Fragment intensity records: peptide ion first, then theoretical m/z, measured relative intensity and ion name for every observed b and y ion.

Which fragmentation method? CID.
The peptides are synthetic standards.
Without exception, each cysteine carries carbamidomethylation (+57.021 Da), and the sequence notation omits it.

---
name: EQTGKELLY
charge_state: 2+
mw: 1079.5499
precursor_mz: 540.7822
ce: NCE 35
peaks:
  182.081: 100  # y1
  258.108: 10  # b2
  295.165: 43  # y2
  359.156: 10  # b3
  393.703: 4  # b7(2+)
  408.249: 4  # y3
  412.232: 8  # y7(2+)
  450.245: 29  # b8(2+)
  476.261: 2  # y8(2+)
  665.387: 6  # y5
  722.408: 27  # y6
  786.399: 12  # b7
  823.456: 39  # y7
  899.483: 49  # b8

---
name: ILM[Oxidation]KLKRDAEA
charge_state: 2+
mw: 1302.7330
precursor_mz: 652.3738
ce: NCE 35
peaks:
  507.810: 36  # b8(2+)
  539.290: 43  # y9(2+)
  543.329: 21  # b9(2+)
  561.263: 29  # y5
  595.832: 21  # y10(2+)
  607.850: 100  # b10(2+)
  615.390: 14  # b5
  689.358: 29  # y6
  802.442: 36  # y7
  930.537: 21  # y8
  1014.613: 7  # b8

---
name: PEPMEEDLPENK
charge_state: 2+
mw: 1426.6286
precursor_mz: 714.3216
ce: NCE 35
peaks:
  227.103: 13  # b2
  261.156: 6  # y2
  324.155: 1  # b3
  358.185: 4  # y6(2+)
  390.198: 1  # y3
  455.196: 2  # b4
  487.251: 40  # y4
  552.747: 1  # y9(2+)
  584.238: 7  # b5
  600.335: 27  # y5
  601.274: 100  # y10(2+)
  665.795: 2  # y11(2+)
  828.308: 19  # b7
  844.405: 11  # y7
  941.392: 19  # b8
  973.447: 13  # y8
  1104.488: 3  # y9
  1167.487: 4  # b10
  1201.541: 94  # y10
  1281.530: 2  # b11

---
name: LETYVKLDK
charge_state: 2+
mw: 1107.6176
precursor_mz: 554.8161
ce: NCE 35
peaks:
  243.134: 24  # b2
  262.140: 3  # y2
  344.182: 7  # b3
  375.224: 7  # y3
  433.753: 42  # y7(2+)
  498.274: 12  # y8(2+)
  503.319: 11  # y4
  507.245: 2  # b4
  602.387: 14  # y5
  606.313: 3  # b5
  734.408: 1  # b6
  765.451: 24  # y6
  847.492: 5  # b7
  866.498: 100  # y7
  962.519: 18  # b8
  995.541: 5  # y8

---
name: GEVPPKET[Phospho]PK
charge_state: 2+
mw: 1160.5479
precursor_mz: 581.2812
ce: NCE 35
peaks:
  187.071: 7  # b2
  244.166: 19  # y2
  286.140: 6  # b3
  341.662: 2  # y5(2+)
  369.195: 3  # b7(2+)
  383.193: 2  # b4
  390.189: 26  # y6(2+)
  425.180: 3  # y3
  438.715: 100  # y7(2+)
  459.702: 2  # b8(2+)
  480.245: 6  # b5
  488.249: 56  # y8(2+)
  508.228: 5  # b9(2+)
  552.770: 3  # y9(2+)
  554.222: 27  # y4
  682.317: 3  # y5
  737.383: 3  # b7
  779.370: 24  # y6
  876.423: 44  # y7
  918.397: 9  # b8
  975.491: 2  # y8
  1015.450: 3  # b9

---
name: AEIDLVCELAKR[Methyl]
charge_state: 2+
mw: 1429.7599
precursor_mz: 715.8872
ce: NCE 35
peaks:
  314.171: 5  # b3
  317.230: 7  # y2
  388.267: 14  # y3
  395.716: 5  # y6(2+)
  429.198: 16  # b4
  445.250: 7  # y7(2+)
  501.351: 37  # y4
  542.282: 18  # b5
  559.305: 30  # y9(2+)
  615.847: 77  # y10(2+)
  621.824: 6  # b11(2+)
  630.393: 23  # y5
  641.350: 14  # b6
  680.369: 15  # y11(2+)
  790.424: 100  # y6
  801.381: 5  # b7
  889.492: 68  # y7
  930.424: 5  # b8
  1002.576: 20  # y8
  1043.508: 5  # b9
  1114.545: 4  # b10
  1117.603: 23  # y9
  1230.688: 8  # y10
  1242.640: 3  # b11

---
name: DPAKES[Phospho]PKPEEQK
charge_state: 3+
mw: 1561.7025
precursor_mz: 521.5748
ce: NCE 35
peaks:
  213.087: 10  # b2
  275.171: 20  # y2
  284.124: 10  # b3
  315.658: 5  # y5(2+)
  412.219: 5  # b4
  428.232: 90  # y7(2+)
  467.208: 60  # b8(2+)
  511.731: 5  # y8(2+)
  515.734: 15  # b9(2+)
  630.309: 100  # y5
  640.300: 30  # y10(2+)
  644.776: 40  # b11(2+)
  675.819: 45  # y11(2+)
  708.260: 10  # b6

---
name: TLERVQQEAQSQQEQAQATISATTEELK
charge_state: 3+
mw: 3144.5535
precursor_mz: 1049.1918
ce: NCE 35
peaks:
  389.239: 3  # y3
  439.727: 2  # y8(2+)
  500.283: 4  # b4
  518.282: 4  # y4
  592.307: 2  # b10(2+)
  599.351: 4  # b5
  619.330: 11  # y5
  635.823: 1  # b11(2+)
  646.341: 1  # y12(2+)
  699.852: 4  # b12(2+)
  720.377: 21  # y6
  727.410: 10  # b6
  745.888: 2  # y14(2+)
  763.882: 8  # b13(2+)
  791.415: 29  # y7
  810.410: 2  # y15(2+)
  828.403: 10  # b14(2+)
  855.468: 13  # b7
  874.439: 7  # y16(2+)
  878.447: 100  # y8
  892.432: 15  # b15(2+)
  927.951: 40  # b16(2+)
  938.468: 7  # y17(2+)
  981.984: 19  # y18(2+)
  984.511: 25  # b8
  991.531: 48  # y9
  1027.499: 56  # b18(2+)
  1055.548: 8  # b9
  1078.022: 11  # b19(2+)
  1081.532: 6  # y20(2+)
  1092.578: 48  # y10
  1134.564: 36  # b20(2+)
  1146.053: 8  # y21(2+)
  1163.615: 43  # y11
  1178.080: 21  # b21(2+)
  1183.607: 29  # b10
  1210.083: 4  # y22(2+)
  1213.599: 11  # b22(2+)
  1264.123: 11  # b23(2+)
  1270.639: 9  # b11
  1274.112: 5  # y23(2+)
  1291.674: 26  # y12
  1314.647: 3  # b24(2+)
  1323.646: 2  # y24(2+)
  1362.711: 22  # y13
  1379.168: 3  # b25(2+)
  1398.697: 10  # b12
  1401.697: 3  # y25(2+)
  1443.689: 9  # b26(2+)
  1466.218: 2  # y26(2+)
  1490.770: 7  # y14
  1500.231: 8  # b27(2+)
  1526.756: 4  # b13
  1619.812: 4  # y15
  1655.798: 5  # b14
  1747.871: 2  # y16
  1783.857: 1  # b15
  1854.894: 3  # b16

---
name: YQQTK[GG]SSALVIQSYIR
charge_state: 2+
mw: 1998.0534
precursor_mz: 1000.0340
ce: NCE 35
peaks:
  288.203: 1  # y2
  292.129: 2  # b2
  420.188: 4  # b3
  451.266: 6  # y3
  521.235: 5  # b4
  538.298: 27  # y4
  666.357: 56  # y5
  667.359: 17  # b11(2+)
  739.920: 2  # y12(2+)
  763.373: 17  # b5
  779.441: 100  # y6
  790.444: 4  # y13(2+)
  850.405: 9  # b6
  854.473: 4  # y14(2+)
  856.436: 1  # b14(2+)
  878.509: 52  # y7
  918.502: 1  # y15(2+)
  937.437: 6  # b7
  991.594: 25  # y8
  1008.474: 4  # b8
  1062.631: 21  # y9
  1121.559: 18  # b9
  1149.663: 32  # y10
  1220.627: 38  # b10
  1236.695: 64  # y11
  1333.711: 23  # b11
  1461.770: 10  # b12
  1478.833: 14  # y12
  1548.802: 3  # b13
  1579.880: 14  # y13
  1707.939: 3  # y14
  1711.865: 2  # b14
  1824.949: 5  # b15